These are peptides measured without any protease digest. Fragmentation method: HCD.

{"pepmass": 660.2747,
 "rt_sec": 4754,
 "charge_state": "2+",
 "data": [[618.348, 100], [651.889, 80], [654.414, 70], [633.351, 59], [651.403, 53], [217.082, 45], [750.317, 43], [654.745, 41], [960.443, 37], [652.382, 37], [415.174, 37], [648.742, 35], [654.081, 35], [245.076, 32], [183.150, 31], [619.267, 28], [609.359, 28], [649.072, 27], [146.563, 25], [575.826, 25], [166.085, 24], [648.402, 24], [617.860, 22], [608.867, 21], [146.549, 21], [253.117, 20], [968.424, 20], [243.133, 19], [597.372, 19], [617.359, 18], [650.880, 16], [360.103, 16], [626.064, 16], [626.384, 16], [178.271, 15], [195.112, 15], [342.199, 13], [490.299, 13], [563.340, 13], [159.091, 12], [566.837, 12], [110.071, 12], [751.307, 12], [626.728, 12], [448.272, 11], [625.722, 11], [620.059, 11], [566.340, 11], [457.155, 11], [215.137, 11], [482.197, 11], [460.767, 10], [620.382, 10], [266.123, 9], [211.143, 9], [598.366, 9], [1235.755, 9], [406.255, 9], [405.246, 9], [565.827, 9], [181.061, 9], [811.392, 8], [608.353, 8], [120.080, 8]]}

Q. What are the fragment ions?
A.
110.071,immonium H
120.080,immonium F
217.082,a2
245.076,b2
360.103,b3
415.174,y3
457.155,b4
619.267,y5
960.443,y8

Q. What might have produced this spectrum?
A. DEDPIMGFHQM
Match probability: 99%

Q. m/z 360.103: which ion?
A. m/z 360.103 is labelled b3, which refers to the first 3 residues (DED), charge 1+.

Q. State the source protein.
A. Nuclear transport factor 2 (NUTF2, P61970), residues 92 to 102.